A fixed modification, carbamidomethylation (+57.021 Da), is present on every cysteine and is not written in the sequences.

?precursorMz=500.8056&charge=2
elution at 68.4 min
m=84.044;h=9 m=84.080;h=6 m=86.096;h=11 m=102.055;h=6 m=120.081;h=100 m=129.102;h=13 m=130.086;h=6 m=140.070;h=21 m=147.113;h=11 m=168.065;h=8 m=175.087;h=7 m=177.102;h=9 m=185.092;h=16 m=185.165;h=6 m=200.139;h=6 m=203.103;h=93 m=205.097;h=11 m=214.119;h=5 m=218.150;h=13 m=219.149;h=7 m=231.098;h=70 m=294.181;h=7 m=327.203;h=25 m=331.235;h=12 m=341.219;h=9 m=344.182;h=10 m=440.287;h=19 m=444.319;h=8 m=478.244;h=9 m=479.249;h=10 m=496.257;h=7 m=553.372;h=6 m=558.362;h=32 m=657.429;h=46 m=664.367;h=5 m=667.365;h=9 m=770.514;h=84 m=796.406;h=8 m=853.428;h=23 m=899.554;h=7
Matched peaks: 147.113 -> y1 | 218.150 -> y2 | 331.235 -> y3 | 444.319 -> y4 | 558.362 -> y5 | 657.429 -> y6 | 770.514 -> y7 | 899.554 -> y8 | 231.098 -> b2 | 344.182 -> b3 | 129.102 -> y1-H2O | 130.086 -> y1-NH3 | 200.139 -> y2-H2O | 203.103 -> a2 | 214.119 -> int. VN | 327.203 -> int. LVN | 341.219 -> int. NLL | 440.287 -> int. LVNL | 84.044 -> E-H2O immonium | 84.080 -> K-NH3 immonium | 86.096 -> L/I immonium | 102.055 -> E immonium
Proposed sequence: TELVNLLAK (prob. 99%)
Elemental formula: C45H81N11O14
Monoisotopic mass: 999.5964 Da
Mass error: +0.2 ppm
Intensity explained: 65%
Bonds covered: 8 of 8
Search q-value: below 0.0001
Protein: ATP-dependent Clp protease proteolytic subunit (KIW84_042322, A0A9D4XE19)
Position in protein: 240-248
Species: Pisum sativum
Neutral mass: 999.597 Da
Order not shown by the fragments: none

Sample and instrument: The biological source of the sample is Lathyrus oleraceus. Proteolysis: trypsin. Analysis was carried out on Orbitrap Eclipse.